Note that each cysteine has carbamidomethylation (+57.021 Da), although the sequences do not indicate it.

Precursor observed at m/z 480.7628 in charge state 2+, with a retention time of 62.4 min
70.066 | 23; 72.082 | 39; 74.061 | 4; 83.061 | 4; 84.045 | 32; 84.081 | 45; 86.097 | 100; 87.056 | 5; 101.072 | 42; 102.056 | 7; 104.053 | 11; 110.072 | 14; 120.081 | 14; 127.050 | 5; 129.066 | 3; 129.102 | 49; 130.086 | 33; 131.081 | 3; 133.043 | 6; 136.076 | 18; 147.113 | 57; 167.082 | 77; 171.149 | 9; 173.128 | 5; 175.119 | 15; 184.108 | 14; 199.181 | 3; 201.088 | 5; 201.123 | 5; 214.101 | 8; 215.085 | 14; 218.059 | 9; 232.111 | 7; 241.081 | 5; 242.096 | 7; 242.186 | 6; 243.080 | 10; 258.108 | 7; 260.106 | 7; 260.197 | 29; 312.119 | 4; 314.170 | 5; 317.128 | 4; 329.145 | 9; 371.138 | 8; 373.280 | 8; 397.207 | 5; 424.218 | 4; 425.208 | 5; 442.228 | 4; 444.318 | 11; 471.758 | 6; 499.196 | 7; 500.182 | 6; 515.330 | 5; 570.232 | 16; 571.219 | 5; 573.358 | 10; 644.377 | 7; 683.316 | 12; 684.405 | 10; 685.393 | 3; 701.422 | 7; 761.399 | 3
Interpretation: QMQEALLK 0.99
Calculated monoisotopic mass: 959.5110 Da | Order not fixed by the main ion series: Q1-M2
Fragment annotation:
84.045: imm E-H2O
84.081: imm K-NH3
86.097: imm L/I
101.072: a1
102.056: imm E
104.053: imm M
129.102: y1-H2O
130.086: y1-NH3
147.113: y1
201.088: internal EA
232.111: a2
242.096: b2-H2O
242.186: y2-H2O
243.080: b2-NH3
258.108: internal QE
260.106: b2
260.197: y2
314.170: internal EAL
329.145: internal QEA
371.138: b3-NH3
373.280: y3
442.228: internal QEAL
444.318: y4
471.758: precursor-H2O²⁺
499.196: b4-H2O
500.182: b4-NH3
570.232: b5-H2O
571.219: b5-NH3
573.358: y5
683.316: b6-H2O
701.422: y6

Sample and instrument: Material from Glycine max was analysed. Conditions of this sample: material: leaf; setting: growth chamber, vermiculite; time: 28 days after planting. Digestion protease: trypsin. The experiment used Q Exactive HF as its mass spectrometer.